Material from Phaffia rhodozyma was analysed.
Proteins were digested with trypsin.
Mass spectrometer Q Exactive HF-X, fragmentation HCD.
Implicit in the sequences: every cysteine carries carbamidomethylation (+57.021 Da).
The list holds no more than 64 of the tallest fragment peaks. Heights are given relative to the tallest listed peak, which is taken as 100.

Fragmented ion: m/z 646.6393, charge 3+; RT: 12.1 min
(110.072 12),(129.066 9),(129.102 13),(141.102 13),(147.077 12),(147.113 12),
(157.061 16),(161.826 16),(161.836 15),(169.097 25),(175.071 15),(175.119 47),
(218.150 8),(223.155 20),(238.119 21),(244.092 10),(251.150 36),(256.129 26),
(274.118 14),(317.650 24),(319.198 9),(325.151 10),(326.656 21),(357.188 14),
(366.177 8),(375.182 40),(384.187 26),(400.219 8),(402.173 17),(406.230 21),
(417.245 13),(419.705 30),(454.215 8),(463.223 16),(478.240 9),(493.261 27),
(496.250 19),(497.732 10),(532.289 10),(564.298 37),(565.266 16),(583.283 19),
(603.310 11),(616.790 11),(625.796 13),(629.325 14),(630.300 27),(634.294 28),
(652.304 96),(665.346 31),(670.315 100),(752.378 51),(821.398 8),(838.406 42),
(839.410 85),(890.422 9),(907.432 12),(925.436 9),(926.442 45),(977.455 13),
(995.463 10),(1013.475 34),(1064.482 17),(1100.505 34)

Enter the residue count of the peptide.
Residues: 21.

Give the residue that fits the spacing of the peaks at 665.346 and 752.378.
A gap of 87.032 fits serine (S), residue mass 87.032.

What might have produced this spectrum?
HLSSASSPASSSSSTASSTAK - 99%

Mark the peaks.
670.32 (b7) | 652.30 (b7-H2O) | 839.41 (y9) | 752.38 (y8) | 926.44 (y10) | 838.41 (b9) | 375.18 (b8-H2O²⁺) | 564.30 (y6) | 251.15 (b2) | 1100.51 (y12) | 1013.48 (y11) | 665.35 (y7) | 419.71 (b9²⁺) | 493.26 (y5) | 384.19 (b8²⁺) | 256.13 (int(SPA)) | 169.10 (int(PA)) | 406.23 (y4) | 238.12 (int(SPA-H2O)) | 326.66 (b7-H2O²⁺) | 223.16 (a2) | 496.25 (b5) | 583.28 (b6) | 463.22 (b10²⁺) | 565.27 (b6-H2O) | 157.06 (int(SS-H2O)) | 175.07 (int(SS)) | 625.80 (y14-H2O²⁺) | 141.10 (int(PA-CO)) | 129.10 (y1-H2O) | 110.07 (immonium H) | 147.08 (int(SS-CO)) | 907.43 (b10-H2O) | 147.11 (y1) | 497.73 (b11-H2O²⁺) | 995.46 (y11-H2O) | 925.44 (b10) | 478.24 (b5-H2O) | 319.20 (y3) | 821.40 (y9-H2O) | 454.22 (b10-H2O²⁺) | 218.15 (y2)

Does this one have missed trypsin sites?
None present.

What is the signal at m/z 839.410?
What appears at m/z 839.410 is y9, namely the last 9 residues (SSTASSTAK), charge 1+.